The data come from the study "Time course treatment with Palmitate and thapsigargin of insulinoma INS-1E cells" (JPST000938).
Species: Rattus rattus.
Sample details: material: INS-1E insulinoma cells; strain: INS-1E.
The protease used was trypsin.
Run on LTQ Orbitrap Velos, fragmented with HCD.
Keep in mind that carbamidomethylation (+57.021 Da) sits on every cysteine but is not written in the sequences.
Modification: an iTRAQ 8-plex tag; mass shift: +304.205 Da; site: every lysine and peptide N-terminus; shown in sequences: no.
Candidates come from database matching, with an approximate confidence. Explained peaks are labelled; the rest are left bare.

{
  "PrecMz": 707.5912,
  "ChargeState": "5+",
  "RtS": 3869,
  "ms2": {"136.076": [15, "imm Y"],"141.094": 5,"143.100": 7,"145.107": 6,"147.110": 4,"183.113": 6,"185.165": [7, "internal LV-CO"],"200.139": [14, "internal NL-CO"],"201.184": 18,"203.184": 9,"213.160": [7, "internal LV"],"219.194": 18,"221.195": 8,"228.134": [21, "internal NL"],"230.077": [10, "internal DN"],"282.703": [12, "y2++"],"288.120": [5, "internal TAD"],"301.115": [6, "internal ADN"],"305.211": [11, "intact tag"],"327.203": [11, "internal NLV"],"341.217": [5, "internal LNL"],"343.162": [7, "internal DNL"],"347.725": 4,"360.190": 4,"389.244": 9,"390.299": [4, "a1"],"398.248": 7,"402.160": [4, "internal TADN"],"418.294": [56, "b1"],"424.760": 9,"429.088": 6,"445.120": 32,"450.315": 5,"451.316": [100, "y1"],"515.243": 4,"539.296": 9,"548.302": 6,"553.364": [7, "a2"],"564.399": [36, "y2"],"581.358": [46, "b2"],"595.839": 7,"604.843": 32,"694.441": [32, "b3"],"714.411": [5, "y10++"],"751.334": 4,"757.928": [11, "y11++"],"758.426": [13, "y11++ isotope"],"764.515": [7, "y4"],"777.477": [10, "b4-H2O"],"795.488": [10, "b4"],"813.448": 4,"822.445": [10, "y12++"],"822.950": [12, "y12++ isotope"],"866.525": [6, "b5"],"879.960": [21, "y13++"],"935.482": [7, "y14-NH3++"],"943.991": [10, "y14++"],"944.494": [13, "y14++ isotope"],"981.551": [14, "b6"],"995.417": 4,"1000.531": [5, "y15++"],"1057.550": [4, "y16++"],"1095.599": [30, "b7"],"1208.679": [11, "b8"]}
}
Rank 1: IYLTADNLVLNLQDESFTRGSDSLIK
Posterior probability: 99%
PTMs: only the fixed ones
Explained intensity: 73%
Cleavages seen: 18 of 25
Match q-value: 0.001